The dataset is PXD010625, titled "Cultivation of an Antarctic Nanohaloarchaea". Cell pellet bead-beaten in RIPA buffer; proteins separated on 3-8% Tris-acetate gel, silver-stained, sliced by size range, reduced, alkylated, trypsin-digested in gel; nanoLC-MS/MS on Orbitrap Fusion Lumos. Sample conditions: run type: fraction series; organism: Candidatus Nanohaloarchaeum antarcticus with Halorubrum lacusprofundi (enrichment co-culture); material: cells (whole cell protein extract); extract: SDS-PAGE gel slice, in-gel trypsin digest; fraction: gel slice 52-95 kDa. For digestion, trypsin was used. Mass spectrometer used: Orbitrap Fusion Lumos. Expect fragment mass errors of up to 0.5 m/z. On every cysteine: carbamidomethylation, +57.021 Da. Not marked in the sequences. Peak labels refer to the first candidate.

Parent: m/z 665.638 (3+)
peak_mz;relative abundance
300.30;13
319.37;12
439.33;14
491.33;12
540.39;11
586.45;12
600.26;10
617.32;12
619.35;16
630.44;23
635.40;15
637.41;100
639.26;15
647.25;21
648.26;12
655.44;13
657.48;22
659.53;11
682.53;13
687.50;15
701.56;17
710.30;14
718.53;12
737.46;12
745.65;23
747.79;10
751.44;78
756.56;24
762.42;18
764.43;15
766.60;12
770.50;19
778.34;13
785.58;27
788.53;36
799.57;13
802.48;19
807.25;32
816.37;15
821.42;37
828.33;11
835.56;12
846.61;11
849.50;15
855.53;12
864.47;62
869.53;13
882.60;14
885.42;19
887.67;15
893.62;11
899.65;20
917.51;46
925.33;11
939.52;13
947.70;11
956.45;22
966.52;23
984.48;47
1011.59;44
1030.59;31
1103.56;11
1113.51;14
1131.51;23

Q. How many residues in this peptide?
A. Number of residues: 17.

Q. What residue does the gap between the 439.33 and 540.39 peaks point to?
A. The spacing of 101.06 matches threonine (T), whose residue mass is 101.05.

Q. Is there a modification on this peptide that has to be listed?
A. No modification to report.

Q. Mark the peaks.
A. 439.33 (y3) | 540.39 (y4) | 637.41 (y5) | 319.37 (y5²⁺) | 751.44 (y6) | 864.47 (y7) | 1011.59 (y8) | 745.65 (y12²⁺) | 846.61 (y14²⁺) | 635.40 (b6) | 764.43 (b7) | 821.42 (b8) | 984.48 (b9) | 1131.51 (b10) | 619.35 (y5-H2O) | 617.32 (b6-H2O) | 1113.51 (b10-H2O)

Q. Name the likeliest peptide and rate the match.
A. VGFSDEEGYFLNPTYEK
Confidence: 99%

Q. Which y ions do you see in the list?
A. y3, y4, y5, y6, y7, y8, y12 and y14.